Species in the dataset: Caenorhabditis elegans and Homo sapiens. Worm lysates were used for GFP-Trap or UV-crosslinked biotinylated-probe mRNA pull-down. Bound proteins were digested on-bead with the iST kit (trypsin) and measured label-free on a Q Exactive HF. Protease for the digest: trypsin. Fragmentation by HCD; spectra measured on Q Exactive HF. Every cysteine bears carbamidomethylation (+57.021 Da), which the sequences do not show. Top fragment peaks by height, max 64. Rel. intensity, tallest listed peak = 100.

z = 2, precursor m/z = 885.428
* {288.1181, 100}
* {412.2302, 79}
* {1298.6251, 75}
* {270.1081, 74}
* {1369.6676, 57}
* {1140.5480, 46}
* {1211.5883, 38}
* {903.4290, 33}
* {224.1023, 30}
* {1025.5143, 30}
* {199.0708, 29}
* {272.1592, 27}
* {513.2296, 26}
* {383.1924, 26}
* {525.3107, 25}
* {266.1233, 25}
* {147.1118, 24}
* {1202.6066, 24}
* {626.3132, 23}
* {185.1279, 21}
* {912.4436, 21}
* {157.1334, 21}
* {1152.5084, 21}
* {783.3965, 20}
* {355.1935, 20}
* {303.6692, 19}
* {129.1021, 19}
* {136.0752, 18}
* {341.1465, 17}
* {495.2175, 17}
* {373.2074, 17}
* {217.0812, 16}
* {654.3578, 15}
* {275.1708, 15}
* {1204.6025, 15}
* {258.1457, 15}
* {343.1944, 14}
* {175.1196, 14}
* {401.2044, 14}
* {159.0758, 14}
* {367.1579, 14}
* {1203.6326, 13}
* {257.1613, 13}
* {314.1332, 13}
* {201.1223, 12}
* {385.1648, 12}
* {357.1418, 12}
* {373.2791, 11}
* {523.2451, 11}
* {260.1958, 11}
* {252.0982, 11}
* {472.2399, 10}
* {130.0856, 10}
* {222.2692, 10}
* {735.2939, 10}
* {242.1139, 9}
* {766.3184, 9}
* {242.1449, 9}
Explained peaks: 129.1021 y1-H2O, 130.0856 y1-NH3, 147.1118 y1, 157.1334 internal-AL-CO, 159.0758 internal-SA, 185.1279 internal-AL, 199.0708 b2-H2O, 217.0812 b2, 257.1613 y2-H2O, 258.1457 y2-NH3, 266.1233 internal-HQ, 270.1081 b3-H2O, 272.1592 internal-SAL, 275.1708 y2, 288.1181 b3, 343.1944 internal-SALA, 373.2074 a4, 383.1924 b4-H2O, 401.2044 b4, 412.2302 y3, 472.2399 b5, 525.3107 y4, 654.3578 y5, 783.3965 y6, 912.4436 y7, 1025.5143 y8, 1140.5480 y9, 1211.5883 y10, 1298.6251 y11, 1369.6676 y12
Proposed sequence: ESALASADLEEEIHQK
Match confidence: 0.99
Competing matches: none
Formula: C74H120N20O30 | Share of listed intensity explained: 67% | Backbone bonds with an ion: 14 of 15 | Source protein: RNA-binding protein 34 (RBM34, P42696) | Residues: 123-138 | Observed mass: 1768.841 Da